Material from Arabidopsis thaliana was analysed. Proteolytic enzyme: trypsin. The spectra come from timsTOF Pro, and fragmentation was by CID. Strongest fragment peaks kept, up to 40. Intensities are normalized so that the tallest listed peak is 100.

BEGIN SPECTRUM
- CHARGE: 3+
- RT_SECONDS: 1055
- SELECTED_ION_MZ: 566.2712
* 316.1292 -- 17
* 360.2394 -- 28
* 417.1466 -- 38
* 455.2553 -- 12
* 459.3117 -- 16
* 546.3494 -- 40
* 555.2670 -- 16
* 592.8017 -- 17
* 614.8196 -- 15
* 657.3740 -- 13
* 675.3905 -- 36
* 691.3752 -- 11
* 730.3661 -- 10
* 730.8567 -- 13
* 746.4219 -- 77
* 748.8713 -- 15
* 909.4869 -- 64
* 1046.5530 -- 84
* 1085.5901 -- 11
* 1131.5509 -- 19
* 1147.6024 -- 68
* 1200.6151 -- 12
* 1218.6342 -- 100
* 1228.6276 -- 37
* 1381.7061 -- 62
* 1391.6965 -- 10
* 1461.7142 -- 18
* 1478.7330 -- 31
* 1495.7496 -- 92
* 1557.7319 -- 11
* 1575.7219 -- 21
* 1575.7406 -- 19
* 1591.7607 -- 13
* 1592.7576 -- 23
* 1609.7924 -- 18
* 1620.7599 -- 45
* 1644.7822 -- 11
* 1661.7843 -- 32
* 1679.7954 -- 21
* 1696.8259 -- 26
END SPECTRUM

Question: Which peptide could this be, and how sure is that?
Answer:
* SNNYATHYAESVKGR: 0.99

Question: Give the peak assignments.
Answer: 316.13 b3, 360.24 y3, 455.26 y8++, 459.31 y4, 546.35 y5, 657.37 y6-H2O, 675.39 y6, 746.42 y7, 909.49 y8, 1046.55 y9, 1147.60 y10, 1200.62 y11-H2O, 1218.63 y11, 1381.71 y12, 1478.73 y13-NH3, 1495.75 y13, 1592.76 y14-NH3, 1609.79 y14, 1696.83 precursor

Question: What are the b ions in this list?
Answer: b3.

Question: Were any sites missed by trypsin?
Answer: The missed-cleavage count is 1, with no cut after K13.